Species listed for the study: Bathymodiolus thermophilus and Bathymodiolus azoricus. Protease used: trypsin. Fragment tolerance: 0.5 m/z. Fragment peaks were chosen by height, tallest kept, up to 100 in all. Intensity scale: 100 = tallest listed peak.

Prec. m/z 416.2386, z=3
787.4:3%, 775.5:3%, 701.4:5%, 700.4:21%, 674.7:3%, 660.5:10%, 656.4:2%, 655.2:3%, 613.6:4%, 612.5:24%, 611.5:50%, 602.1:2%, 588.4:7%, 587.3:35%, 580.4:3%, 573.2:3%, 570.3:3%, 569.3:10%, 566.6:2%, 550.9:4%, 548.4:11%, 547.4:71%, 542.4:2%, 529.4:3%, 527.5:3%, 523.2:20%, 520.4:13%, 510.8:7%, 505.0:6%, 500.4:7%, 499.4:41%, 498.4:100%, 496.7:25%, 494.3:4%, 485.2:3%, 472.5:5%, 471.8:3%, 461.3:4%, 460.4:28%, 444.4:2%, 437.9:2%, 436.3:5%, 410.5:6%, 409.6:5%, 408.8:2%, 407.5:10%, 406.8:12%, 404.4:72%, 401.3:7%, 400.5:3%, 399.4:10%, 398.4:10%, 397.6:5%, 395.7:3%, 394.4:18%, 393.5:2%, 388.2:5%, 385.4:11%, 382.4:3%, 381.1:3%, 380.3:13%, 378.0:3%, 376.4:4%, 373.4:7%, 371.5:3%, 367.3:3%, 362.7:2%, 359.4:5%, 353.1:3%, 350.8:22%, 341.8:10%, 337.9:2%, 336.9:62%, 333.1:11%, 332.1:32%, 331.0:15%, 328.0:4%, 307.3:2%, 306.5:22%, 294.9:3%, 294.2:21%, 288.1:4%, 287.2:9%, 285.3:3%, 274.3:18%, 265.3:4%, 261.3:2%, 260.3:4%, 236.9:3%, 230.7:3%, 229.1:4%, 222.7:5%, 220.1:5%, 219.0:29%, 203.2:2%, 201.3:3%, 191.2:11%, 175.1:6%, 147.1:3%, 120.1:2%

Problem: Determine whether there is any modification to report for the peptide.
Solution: No, none to report.

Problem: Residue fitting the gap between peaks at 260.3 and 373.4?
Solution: Observed 113.1, residue mass 113.1, matched to leucine or isoleucine (L/I).

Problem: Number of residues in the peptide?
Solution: The peptide has 11 residues.

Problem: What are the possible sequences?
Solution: SDRIDISSLLK, 99%

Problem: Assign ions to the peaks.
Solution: 547.4: y5, 587.3: b5, 460.4: y4, 350.8: b6 2+, 294.2: b5 2+, 700.4: b6, 523.2: y9 2+, 394.4: b7 2+, 274.3: y5 2+, 331.0: y6 2+, 548.4: y5 13C, 385.4: b7-H2O 2+, 569.3: b5-H2O, 660.5: y6, 341.8: b6-H2O 2+, 373.4: y3, 588.4: b5 13C, 701.4: b6 13C, 461.3: y4 13C, 260.3: y2, 570.3: b5-H2O 13C, 775.5: y7, 147.1: y1, 787.4: b7, 203.2: b2

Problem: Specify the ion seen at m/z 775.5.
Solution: The ion observed at m/z 775.5 is y7. It represents the last 7 residues (DISSLLK), charge 1+.

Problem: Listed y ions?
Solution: y1, y2, y3, y4, y5, y6, y7 and y9.

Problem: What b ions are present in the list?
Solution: b2, b5, b6 and b7.

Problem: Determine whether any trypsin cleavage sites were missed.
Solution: Yes, 1: after R3.